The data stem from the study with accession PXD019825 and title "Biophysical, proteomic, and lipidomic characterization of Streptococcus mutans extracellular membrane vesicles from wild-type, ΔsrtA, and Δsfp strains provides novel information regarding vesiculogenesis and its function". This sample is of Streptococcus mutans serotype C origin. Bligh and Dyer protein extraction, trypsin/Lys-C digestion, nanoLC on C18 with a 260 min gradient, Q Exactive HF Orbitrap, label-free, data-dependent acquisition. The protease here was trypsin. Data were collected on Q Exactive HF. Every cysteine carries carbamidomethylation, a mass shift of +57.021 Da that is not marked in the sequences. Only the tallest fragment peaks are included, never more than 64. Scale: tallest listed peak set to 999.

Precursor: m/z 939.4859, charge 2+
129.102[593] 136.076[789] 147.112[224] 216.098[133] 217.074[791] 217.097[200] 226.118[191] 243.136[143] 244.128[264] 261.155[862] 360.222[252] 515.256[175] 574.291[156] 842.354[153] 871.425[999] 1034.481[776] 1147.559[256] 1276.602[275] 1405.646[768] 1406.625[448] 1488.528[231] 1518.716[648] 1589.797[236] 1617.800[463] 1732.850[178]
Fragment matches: {"147.112": "y(1)", "261.155": "y(2)", "360.222": "y(3)", "515.256": "b(5)", "871.425": "b(8)", "1034.481": "b(9)", "1147.559": "b(10)", "574.291": "b(10)²⁺", "1276.602": "b(11)", "1405.646": "b(12)", "1518.716": "b(13)", "1617.800": "b(14)", "129.102": "y(1)-H2O", "244.128": "y(2)-NH3", "1589.797": "a(14)", "136.076": "immonium Y"}
Plausible peptides:
1. RSAAEQIDYIEELVNK, probability 0.99
Elemental formula: C81H132N22O29
Calculated mass: 1876.9531 Da
Error: +2.2 ppm
Bonds covered: 9 of 15
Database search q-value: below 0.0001